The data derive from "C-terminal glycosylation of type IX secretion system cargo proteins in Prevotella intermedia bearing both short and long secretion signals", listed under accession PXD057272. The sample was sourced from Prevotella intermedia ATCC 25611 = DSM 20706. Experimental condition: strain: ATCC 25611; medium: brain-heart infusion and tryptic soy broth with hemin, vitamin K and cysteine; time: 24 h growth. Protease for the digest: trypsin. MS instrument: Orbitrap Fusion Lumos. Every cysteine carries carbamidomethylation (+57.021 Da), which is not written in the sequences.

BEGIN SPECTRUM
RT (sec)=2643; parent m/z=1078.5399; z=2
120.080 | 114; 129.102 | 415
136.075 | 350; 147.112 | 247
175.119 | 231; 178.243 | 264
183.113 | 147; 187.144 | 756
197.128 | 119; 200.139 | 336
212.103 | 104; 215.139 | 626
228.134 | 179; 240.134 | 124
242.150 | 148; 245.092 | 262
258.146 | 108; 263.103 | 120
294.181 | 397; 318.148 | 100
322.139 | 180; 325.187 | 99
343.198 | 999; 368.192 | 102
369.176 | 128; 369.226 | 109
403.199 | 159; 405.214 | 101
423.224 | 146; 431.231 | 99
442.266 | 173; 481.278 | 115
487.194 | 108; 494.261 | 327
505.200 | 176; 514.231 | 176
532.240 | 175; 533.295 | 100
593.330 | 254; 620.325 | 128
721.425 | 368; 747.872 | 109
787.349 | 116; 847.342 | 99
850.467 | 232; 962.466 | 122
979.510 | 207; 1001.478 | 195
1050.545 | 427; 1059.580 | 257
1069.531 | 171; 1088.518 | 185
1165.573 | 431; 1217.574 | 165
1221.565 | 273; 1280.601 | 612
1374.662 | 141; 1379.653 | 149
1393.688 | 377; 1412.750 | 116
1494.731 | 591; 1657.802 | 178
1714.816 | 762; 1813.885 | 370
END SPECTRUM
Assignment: TLQVGYTIDDAEEKVAEFK
Confidence: very strong, 99%
PTMs: none; Molecular formula: C96H150N22O34; Calculated monoisotopic mass: 2155.0685 Da; Precursor mass error: -1.5 ppm; Backbone bonds with an ion: 17 of 18; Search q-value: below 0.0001; Observed mass: 2155.065 Da
Explained peaks: immonium F = 120.08, y_1-H2O = 129.10, immonium Y = 136.08, y_1 = 147.11, a_2 = 187.14, b_2-H2O = 197.13, QV-CO internal = 200.14, b_2 = 215.14, QV internal = 228.13, EK-H2O internal = 240.13, LQ internal = 242.15, EK internal = 258.15, y_2 = 294.18, GYT internal = 322.14, b_3-H2O = 325.19, b_3 = 343.20, y_3-H2O = 405.21, y_3 = 423.22, b_4 = 442.27, b_5-H2O = 481.28, y_4 = 494.26, y_5 = 593.33, y_6 = 721.43, y_13²⁺ = 747.87, y_7 = 850.47, y_8 = 979.51, y_9 = 1050.55, precursor-H2O²⁺ = 1069.53, b_10-H2O = 1088.52, y_10 = 1165.57, y_11 = 1280.60, y_12 = 1393.69, y_13 = 1494.73, y_14 = 1657.80, y_15 = 1714.82, y_16 = 1813.89